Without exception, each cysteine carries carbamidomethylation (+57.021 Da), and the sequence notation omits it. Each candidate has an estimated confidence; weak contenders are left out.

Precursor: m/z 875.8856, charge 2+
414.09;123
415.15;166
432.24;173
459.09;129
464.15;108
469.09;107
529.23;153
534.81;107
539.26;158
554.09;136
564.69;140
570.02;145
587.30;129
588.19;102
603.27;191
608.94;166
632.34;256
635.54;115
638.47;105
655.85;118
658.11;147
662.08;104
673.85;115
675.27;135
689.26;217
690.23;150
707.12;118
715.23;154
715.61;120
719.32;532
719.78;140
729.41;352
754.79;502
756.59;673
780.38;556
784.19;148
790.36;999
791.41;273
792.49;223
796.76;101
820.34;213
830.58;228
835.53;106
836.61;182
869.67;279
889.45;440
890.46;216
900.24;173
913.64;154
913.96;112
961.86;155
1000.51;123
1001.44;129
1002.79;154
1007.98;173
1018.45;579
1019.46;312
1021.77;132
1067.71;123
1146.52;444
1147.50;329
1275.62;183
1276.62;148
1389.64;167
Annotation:
y3 +QER 432.24
y5 +SI 632.34
y6 +S 719.32
y7 +A 790.36
y8 +V 889.45
y9 +E 1018.45
y10 +Q 1146.52
y11 +E 1275.62
y11²⁺ 638.47
y12 +N 1389.64
y3-NH3 415.15
y9-H2O 1000.51
y9-NH3 1001.44
b5-NH3 459.09
b7-H2O 715.23
y7 isotope 791.41
y8 isotope 890.46
y9 isotope 1019.46
y10 isotope 1147.50
y11 isotope 1276.62
Match: GCGSNEQEVASSIQER (confidence 0.99)
Monoisotopic mass: 1749.7588 Da; Precursor mass error: -1.2 ppm; Explained intensity: 42%; Cleavages seen: 9 of 15; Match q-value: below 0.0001; From protein: FeMo cofactor biosynthesis protein NifB (Tery_4133, Q10X83); Organism: Trichodesmium erythraeum; Residues the ladder does not order: G1-S4, S12-I13, Q14-R16

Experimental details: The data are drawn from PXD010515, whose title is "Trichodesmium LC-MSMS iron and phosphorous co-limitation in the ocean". Species of origin: Trichodesmium erythraeum IMS101. The enzyme used for digestion was trypsin. Analysis was carried out on Orbitrap Fusion. Expect fragment mass errors of up to 0.5 m/z.